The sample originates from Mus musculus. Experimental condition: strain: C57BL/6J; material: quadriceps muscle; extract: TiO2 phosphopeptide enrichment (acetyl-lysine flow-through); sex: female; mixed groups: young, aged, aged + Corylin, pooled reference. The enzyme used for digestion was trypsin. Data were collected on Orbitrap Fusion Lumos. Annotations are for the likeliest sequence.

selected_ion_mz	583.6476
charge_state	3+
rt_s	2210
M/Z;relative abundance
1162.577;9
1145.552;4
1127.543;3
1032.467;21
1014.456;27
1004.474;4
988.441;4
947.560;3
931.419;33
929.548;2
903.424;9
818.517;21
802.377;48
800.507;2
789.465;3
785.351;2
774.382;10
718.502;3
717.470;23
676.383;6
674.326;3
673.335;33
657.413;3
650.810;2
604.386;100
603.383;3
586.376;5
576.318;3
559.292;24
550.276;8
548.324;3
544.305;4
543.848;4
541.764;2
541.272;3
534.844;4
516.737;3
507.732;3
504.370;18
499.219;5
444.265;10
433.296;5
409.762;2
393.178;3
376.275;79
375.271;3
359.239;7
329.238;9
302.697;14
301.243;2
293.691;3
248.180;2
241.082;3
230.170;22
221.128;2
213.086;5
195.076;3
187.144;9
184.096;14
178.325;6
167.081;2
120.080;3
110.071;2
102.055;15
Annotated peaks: 376.275 y1 +K[TMT6plex], 604.386 y2 +K[Succinyl], 302.697 y2(2+), 717.470 y3 +I, 359.239 y3(2+), 818.517 y4 +T, 409.762 y4(2+), 947.560 y5 +E, 329.238 b1 +[TMT6plex]-V, 444.265 b2 +D, 559.292 b3 +D, 673.335 b4 +N, 802.377 b5 +E, 931.419 b6 +E, 1032.467 b7 +T, 1145.552 b8 +I, 586.376 y2-H2O, 800.507 y4-H2O, 929.548 y5-H2O, 785.351 b5-NH3, 1014.456 b7-H2O, 1127.543 b8-H2O, 301.243 a1, 774.382 a5, 903.424 a6, 1004.474 a7, 102.055 E immonium, 230.170 whole tag
Sequence: [TMT6plex]-VDDNEETIK[Succinyl]K[TMT6plex] - probable, 90%
Share of listed intensity explained: 77%
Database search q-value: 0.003
Protein's organism: Mus musculus
Observed mass: 1747.921 Da